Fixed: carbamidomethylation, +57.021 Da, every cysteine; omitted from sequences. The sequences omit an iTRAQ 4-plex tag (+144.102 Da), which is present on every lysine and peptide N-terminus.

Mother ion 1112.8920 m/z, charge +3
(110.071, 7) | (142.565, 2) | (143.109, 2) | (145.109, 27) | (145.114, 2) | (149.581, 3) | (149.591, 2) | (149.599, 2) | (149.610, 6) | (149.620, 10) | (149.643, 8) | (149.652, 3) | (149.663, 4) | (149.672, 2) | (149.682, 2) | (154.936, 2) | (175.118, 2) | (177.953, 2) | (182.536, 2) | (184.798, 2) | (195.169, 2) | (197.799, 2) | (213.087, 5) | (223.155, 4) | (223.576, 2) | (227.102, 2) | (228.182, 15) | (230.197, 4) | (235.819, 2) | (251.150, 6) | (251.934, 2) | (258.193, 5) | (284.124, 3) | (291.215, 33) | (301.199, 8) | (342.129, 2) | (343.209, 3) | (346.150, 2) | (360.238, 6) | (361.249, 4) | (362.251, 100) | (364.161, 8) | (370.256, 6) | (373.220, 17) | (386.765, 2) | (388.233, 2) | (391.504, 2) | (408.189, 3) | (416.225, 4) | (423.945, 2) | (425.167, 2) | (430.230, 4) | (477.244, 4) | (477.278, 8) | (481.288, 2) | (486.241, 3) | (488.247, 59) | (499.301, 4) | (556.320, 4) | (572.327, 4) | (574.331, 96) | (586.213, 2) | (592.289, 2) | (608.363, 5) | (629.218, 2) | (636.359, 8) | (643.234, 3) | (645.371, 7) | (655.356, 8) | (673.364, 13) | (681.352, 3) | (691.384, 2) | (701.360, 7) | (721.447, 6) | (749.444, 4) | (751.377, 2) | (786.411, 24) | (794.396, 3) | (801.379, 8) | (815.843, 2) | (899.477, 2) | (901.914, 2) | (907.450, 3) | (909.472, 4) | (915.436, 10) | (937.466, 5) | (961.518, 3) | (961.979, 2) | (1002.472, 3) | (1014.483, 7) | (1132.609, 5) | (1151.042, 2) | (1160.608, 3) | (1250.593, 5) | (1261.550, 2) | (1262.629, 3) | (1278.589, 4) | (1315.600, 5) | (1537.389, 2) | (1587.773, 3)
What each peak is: 291.22 y1 | 362.25 y2 | 477.28 y3 | 574.33 y4 | 786.41 y6 | 258.19 b1 | 373.22 b2 | 488.25 b3 | 801.38 b6 | 1160.61 b8 | 901.91 b13²⁺ | 556.32 y4-H2O | 909.47 y13-H2O²⁺ | 230.20 a1 | 1132.61 a8 | 213.09 internal DP | 223.16 internal HI-CO | 227.10 internal PE | 251.15 internal HI | 284.12 internal PDA | 342.13 internal PED | 346.15 internal PEH-H2O | 360.24 internal SK | 364.16 internal PEH | 370.26 internal KP | 388.23 internal DK | 425.17 internal PDPD | 477.24 internal PEHI | 481.29 internal KPE-H2O | 499.30 internal KPE | 636.36 internal KPEH | 643.23 internal PEDWD | 673.36 internal PTDSK | 915.44 internal PEDWDK | 110.07 immonium H | 145.11 whole tag
Proposed peptide: IDDPTDSKPEDWDKPEHIPDPDAK
Reliability: firm
Alternatives: none
Mods: only the fixed ones
Monoisotopic mass: 3335.6645 Da
Mass error: -3.1 ppm
Share of listed intensity explained: 69%
Measured neutral mass: 3335.654 Da
Order not fixed by the main ion series: P4-D6, S7-K8, P9-D13, K14-I18, P19-D20

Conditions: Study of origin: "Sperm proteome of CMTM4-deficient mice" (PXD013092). The sample comes from Mus musculus. Experimental condition: material: sperm; itraq mix: Cmtm4 knockout and wild type. enzyme=trypsin. Acquisition was done on Q Exactive.